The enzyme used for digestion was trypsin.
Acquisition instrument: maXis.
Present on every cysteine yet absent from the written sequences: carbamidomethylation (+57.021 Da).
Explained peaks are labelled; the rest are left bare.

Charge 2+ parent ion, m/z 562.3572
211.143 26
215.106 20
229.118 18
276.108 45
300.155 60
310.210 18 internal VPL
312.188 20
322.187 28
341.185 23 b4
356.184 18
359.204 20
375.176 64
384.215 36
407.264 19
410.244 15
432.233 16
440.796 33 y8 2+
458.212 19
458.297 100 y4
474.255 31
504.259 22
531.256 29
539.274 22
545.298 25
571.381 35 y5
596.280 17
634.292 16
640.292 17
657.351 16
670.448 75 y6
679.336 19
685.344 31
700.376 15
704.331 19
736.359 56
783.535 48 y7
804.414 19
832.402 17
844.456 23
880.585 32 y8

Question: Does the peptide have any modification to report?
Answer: Nope.

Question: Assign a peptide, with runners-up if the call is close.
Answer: {"SGVPLVLPITK": "99%"}

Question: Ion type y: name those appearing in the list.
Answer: y4, y5, y6, y7 and y8.